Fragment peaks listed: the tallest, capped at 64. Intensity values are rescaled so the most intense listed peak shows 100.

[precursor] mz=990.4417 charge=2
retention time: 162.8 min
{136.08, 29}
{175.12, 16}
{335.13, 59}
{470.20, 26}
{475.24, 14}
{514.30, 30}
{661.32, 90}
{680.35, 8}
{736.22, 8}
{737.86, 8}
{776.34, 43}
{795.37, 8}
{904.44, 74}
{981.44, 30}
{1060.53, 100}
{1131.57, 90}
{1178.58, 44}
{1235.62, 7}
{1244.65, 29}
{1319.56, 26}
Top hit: SSTDDDDLAGVKDWWNR (99%)
Theoretical neutral mass: 1978.8657 Da
Error: +1.6 ppm
Share of listed intensity explained: 74%
Bond coverage: 11 of 16
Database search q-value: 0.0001
Source protein: Ancillary SecYEG translocon subunit (PP_0855, Q88PJ5)
Organism: Pseudomonas putida
Precursor neutral mass: 1978.869 Da
Annotated peaks:
175.12: y1
475.24: y3
661.32: y4
680.35: y11²⁺
736.22: b7
737.86: y12²⁺
776.34: y5
795.37: y13²⁺
904.44: y6
981.44: parent-H2O²⁺
1060.53: y8
1131.57: y9
1244.65: y10
1319.56: b13

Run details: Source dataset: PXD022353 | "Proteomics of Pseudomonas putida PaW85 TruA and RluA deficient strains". Sample origin: Pseudomonas putida KT2440. Sample conditions: strain: PaW85 (KT2440 isogenic); material: whole cells; genotype: wild type; medium: M9 glucose + casamino acids; time: mid-log phase. Digestion enzyme: trypsin. The spectra were recorded on LTQ Orbitrap XL.